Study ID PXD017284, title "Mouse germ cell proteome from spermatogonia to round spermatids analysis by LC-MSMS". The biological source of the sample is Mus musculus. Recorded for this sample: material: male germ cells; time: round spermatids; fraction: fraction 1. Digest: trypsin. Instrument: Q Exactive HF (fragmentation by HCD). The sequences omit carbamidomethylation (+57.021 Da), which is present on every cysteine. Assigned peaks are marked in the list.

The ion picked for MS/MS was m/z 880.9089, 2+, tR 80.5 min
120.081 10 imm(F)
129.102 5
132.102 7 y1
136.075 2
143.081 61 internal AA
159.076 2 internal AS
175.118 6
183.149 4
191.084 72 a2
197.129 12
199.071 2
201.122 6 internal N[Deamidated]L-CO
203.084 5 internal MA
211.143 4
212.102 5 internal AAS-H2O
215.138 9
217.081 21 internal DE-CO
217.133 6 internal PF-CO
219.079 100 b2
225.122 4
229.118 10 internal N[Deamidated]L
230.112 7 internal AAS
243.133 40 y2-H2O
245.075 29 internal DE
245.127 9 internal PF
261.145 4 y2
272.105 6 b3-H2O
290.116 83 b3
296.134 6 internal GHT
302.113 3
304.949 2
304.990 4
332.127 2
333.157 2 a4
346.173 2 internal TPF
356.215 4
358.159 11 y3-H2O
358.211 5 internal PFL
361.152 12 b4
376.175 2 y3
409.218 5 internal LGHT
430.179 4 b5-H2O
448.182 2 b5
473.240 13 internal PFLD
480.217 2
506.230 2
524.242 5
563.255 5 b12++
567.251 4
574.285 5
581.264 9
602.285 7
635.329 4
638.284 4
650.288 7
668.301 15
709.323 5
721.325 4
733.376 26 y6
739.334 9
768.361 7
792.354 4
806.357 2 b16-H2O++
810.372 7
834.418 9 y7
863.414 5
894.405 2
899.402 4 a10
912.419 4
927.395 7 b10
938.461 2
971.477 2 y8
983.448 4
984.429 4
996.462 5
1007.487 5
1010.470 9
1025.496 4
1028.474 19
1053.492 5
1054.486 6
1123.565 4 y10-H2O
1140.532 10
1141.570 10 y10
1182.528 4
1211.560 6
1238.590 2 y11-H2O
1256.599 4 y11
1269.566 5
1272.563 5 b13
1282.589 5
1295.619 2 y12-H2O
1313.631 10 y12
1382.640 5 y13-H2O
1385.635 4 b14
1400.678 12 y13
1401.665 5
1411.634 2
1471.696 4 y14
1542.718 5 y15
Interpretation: SMAASGN[Deamidated]LGHTPFLDEL (confidence 99%)
Mods: deamidation on N7 | Molecular formula: C76H117N19O27S | Calculated mass: 1759.8087 Da | Precursor mass error: -3.1 ppm | Bond coverage: 14 of 16 | Species: Mus musculus